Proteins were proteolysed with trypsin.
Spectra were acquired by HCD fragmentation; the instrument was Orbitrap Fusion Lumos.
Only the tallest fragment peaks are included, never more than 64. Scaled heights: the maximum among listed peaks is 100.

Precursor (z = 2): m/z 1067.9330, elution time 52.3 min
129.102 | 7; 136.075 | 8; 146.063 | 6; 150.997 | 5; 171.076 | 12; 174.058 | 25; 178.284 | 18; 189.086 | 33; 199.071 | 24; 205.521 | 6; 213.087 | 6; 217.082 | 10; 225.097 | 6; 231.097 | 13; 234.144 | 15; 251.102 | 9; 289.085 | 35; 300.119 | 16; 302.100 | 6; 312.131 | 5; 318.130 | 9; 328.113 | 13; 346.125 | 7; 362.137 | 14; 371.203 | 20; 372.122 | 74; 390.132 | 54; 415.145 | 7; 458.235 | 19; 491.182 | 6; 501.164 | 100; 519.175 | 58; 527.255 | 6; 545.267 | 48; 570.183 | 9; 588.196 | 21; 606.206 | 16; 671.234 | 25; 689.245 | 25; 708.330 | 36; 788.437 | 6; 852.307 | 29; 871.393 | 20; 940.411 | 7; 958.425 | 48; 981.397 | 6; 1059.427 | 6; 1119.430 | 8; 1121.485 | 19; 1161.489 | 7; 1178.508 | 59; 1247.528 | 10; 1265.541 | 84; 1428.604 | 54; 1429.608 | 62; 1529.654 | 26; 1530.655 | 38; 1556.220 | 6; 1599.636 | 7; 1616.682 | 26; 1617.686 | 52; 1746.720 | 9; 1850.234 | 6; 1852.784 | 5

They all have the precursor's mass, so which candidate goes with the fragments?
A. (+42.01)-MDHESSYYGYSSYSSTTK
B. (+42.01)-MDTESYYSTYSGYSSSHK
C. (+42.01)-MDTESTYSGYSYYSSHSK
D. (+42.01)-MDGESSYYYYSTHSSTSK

The peptide is (+42.01)-MDTESTYSGYSYYSSHSK (C).

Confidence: very strong, 99%
Peak labels: 129.102 -> y1-H2O; 136.075 -> imm. Y; 146.063 -> a1; 171.076 -> internal ST-H2O; 174.058 -> b1; 189.086 -> internal ST; 199.071 -> internal DT-H2O; 213.087 -> internal TE-H2O; 217.082 -> internal DT; 225.097 -> internal SH; 231.097 -> internal TE; 234.144 -> y2; 251.102 -> internal YS; 289.085 -> b2; 300.119 -> internal TES-H2O; 312.131 -> internal SSH; 318.130 -> internal TES; 328.113 -> internal DTE-H2O; 346.125 -> internal DTE; 362.137 -> a3; 371.203 -> y3; 372.122 -> b3-H2O; 390.132 -> b3; 458.235 -> y4; 491.182 -> a4; 501.164 -> b4-H2O; 519.175 -> b4; 527.255 -> y5-H2O; 545.267 -> y5; 588.196 -> b5-H2O; 606.206 -> b5; 689.245 -> b6-H2O; 708.330 -> y6; 852.307 -> b7-H2O; 871.393 -> y7; 940.411 -> y8-H2O; 958.425 -> y8; 981.397 -> y17++; 1121.485 -> y9; 1161.489 -> y10-NH3; 1178.508 -> y10; 1247.528 -> y11-H2O; 1265.541 -> y11; 1428.604 -> y12; 1429.608 -> y12 isotope; 1529.654 -> y13; 1530.655 -> y13 isotope; 1616.682 -> y14